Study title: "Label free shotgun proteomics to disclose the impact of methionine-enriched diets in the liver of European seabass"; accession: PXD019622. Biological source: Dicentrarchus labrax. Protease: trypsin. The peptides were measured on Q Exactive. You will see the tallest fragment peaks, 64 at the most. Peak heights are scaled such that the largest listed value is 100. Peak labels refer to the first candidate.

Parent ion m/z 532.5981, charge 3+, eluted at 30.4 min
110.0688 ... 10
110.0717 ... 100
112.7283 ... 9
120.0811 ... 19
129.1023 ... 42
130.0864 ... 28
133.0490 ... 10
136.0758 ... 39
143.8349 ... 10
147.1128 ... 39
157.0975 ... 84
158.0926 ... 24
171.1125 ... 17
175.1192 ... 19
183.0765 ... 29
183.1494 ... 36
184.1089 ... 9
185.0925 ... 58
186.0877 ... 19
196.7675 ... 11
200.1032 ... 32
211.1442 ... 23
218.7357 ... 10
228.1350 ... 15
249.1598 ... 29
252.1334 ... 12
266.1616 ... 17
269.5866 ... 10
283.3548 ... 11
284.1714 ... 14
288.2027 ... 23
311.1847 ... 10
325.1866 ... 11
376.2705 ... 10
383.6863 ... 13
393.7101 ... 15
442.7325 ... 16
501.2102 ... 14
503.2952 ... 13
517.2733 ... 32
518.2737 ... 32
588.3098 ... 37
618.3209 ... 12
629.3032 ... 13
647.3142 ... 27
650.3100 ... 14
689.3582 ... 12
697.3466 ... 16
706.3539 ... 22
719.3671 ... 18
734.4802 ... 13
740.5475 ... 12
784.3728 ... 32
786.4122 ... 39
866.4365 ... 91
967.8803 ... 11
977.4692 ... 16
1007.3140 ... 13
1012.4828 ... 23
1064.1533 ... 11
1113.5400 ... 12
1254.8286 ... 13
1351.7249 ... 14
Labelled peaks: 147.1128 [y1+] | 284.1714 [y2+] | 518.2737 [y4+] | 647.3142 [y5+] | 784.3728 [y6+] | 1012.4828 [y8+] | 1113.5400 [y9+] | 706.3539 [y12++] | 185.0925 [b2+] | 129.1023 [y1-H2O+] | 130.0864 [y1-NH3+] | 266.1616 [y2-H2O+] | 629.3032 [y5-H2O+] | 383.6863 [y6-H2O++] | 697.3466 [y12-H2O++] | 157.0975 [a2+] | 325.1866 [int. PLN] | 501.2102 [int. HESF] | 110.0717 [imm(H)] | 120.0811 [imm(F)]
Likeliest peptide: SPLNATEVHESFHK, probability 0.99
Mods: none | Calculated monoisotopic mass: 1594.7740 Da | Matched intensity: 43% | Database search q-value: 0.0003 | Observed mass: 1594.772 Da